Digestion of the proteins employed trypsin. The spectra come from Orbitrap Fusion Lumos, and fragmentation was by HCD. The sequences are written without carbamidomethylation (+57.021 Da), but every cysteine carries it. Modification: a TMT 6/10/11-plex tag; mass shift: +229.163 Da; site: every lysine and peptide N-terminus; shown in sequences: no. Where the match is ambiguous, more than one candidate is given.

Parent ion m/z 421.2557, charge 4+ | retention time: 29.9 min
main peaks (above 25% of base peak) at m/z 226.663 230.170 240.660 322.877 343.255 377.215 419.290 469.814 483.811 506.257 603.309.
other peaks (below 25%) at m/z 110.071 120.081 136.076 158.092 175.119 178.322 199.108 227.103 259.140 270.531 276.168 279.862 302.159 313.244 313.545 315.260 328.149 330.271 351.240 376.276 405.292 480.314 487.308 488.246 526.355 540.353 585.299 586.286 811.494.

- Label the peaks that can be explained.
  imm(H) = 110.071, y1-NH3 = 158.092, y1 = 175.119, int PE-CO = 199.108, int PE = 227.103, whole tag = 230.170, b2++ = 240.660, y2-NH3 = 259.140, y2 = 276.168, b3+++ = 279.862, y5++ = 302.159, a1 = 315.260, b4+++ = 322.877, int PET = 328.149, b1 = 343.255, y3 = 377.215, b3++ = 419.290, b2 = 480.314, b4++ = 483.811, int KE = 487.308, y4-H2O = 488.246, y4 = 506.257, b5++ = 540.353, y5-H2O = 585.299, y5-NH3 = 586.286, y5 = 603.309

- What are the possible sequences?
  * LHKEIPETTR 99%

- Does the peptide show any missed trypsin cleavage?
  1: after K3.

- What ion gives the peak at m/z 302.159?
  m/z 302.159: y5++, the last 5 residues (PETTR), charge 2+.

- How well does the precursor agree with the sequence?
  The expected m/z is 421.2555, making the error +0.5 ppm.

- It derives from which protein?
  U4/U6 small nuclear ribonucleoprotein Prp4 (PRPF4, O43172), residues 198 to 207.